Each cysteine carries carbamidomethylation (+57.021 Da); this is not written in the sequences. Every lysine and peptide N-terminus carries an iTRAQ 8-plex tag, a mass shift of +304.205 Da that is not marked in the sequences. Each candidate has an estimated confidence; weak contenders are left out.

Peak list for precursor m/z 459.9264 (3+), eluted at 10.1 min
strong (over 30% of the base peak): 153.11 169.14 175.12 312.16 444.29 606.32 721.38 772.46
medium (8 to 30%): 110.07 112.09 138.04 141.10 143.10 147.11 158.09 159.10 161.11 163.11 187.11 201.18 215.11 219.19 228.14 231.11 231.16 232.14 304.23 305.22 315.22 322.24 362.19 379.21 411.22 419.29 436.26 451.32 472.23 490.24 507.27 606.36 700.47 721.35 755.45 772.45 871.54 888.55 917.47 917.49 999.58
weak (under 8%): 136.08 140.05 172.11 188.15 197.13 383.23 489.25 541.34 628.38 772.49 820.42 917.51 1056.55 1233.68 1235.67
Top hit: RPVDVQFGR (almost certain, 99%)
Elemental formula: C54[13C]7H100N19[15N]O16; Intensity explained: 43%; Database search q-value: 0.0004; Measured neutral mass: 1376.757 Da; Stretches of unproven order: none
Fragment ions: y1 +R (175.12) | y2 +G (232.14) | y3 +F (379.21) | y4 +Q (507.27) | y5 +V (606.32) | y6 +D (721.35) | y7 +V (820.42) | y8 +P (917.49) | b1²⁺ +R (231.16) | b4 +PVD (772.46) | b5 +V (871.54) | b5²⁺ (436.26) | b6 +Q (999.58) | y1-NH3 (158.09) | y2-NH3 (215.11) | y3-NH3 (362.19) | y4-NH3 (490.24) | b2-NH3 (541.34) | b4-NH3 (755.45) | PVDV internal (411.22) | immonium R-NH3 (112.09)

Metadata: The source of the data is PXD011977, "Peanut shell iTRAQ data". Organism of origin: Arachis hypogaea. Recorded for this sample: run type: fraction series; material: shell; extract: high-pH reversed-phase peptide fraction; itraq channels: mixed treatment conditions. Enzyme used for proteolysis: trypsin. The mass spectrometer used for acquisition was TripleTOF 5600.